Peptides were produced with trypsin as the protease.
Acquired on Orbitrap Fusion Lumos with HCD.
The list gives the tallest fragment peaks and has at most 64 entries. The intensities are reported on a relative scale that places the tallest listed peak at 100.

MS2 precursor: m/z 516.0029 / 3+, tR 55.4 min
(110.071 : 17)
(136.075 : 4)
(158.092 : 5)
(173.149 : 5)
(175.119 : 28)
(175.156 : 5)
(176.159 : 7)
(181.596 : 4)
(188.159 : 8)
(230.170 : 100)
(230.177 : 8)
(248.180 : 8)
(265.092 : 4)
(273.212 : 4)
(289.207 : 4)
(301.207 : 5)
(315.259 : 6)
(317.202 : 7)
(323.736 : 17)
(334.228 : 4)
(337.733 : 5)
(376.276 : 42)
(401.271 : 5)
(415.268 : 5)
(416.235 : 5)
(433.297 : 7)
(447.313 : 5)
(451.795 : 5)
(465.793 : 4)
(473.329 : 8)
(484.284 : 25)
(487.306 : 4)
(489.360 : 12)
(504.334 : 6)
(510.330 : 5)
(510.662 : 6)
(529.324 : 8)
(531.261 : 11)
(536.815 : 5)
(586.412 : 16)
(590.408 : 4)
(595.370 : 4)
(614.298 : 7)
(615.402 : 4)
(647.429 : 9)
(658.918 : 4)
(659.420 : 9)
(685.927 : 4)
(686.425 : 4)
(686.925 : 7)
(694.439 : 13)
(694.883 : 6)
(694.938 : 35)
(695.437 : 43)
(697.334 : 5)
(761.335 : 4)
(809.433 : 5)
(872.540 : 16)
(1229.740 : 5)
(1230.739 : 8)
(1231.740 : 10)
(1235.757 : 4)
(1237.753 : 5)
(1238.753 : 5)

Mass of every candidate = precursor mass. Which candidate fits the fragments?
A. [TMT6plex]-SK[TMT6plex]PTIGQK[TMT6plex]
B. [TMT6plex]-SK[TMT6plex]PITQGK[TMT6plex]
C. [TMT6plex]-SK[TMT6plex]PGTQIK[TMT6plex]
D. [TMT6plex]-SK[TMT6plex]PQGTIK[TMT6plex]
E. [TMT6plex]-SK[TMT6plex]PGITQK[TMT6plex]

The answer is D.

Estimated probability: 99%
Assignments: 230.170 -> whole tag | 289.207 -> a1 | 317.202 -> b1 | 337.733 -> b2++ | 376.276 -> y1 | 489.360 -> y2 | 510.330 -> p-NH3+++ | 510.662 -> p-NH3+++ 13C | 529.324 -> b6++ | 590.408 -> y3 | 615.402 -> y7++ | 647.429 -> y4 | 872.540 -> y6